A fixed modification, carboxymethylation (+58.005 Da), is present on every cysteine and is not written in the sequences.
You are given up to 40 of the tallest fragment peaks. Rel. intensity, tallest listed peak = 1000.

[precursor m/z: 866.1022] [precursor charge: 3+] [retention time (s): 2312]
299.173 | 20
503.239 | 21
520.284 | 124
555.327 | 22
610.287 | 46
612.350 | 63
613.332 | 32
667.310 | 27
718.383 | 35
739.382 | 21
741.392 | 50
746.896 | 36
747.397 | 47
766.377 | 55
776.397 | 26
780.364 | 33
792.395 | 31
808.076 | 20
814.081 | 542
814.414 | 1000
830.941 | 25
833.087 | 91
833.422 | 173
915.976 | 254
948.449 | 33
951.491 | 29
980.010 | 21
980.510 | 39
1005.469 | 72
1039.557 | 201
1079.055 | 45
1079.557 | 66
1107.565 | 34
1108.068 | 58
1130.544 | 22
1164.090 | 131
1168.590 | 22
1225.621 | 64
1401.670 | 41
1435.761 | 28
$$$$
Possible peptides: {"VGP(ox)P(ox)GPTGAP(ox)GPAGPLGEP(ox)GKEGPP(ox)GLR": "65%"}
Observed mass: 2595.285 Da
Interpreted peaks: P(ox)GK internal at 299.173 | y10^2+ at 520.284 | y5 at 555.327 | y6 at 612.350 | y14^2+ at 718.383 | y7 at 741.392 | y15^2+ at 746.896 | y15^2+ iso1 at 747.397 | b9 at 766.377 | y25^3+ at 776.397 | y26^3+ at 814.081 | y26^3+ iso1 at 814.414 | y17^2+ at 830.941 | y27^3+ at 833.087 | y27^3+ iso1 at 833.422 | y19^2+ at 915.976 | y20^2+ at 951.491 | y21^2+ at 980.010 | y21^2+ iso1 at 980.510 | y10 at 1039.557 | y23^2+ at 1079.055 | y23^2+ iso1 at 1079.557 | y24^2+ at 1107.565 | y24^2+ iso1 at 1108.068 | y25^2+ at 1164.090 | y12 at 1225.621 | y14 at 1435.761

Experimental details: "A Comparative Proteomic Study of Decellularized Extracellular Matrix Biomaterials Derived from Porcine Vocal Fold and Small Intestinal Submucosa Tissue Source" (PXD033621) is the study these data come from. Derived from Sus scrofa. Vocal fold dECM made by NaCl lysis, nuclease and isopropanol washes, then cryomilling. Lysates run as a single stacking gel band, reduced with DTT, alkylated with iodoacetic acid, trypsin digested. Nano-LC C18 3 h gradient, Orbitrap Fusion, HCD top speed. Experimental condition: material: vocal fold; treatment: decellularized. Cleaved with trypsin. Acquisition was done on Orbitrap Fusion.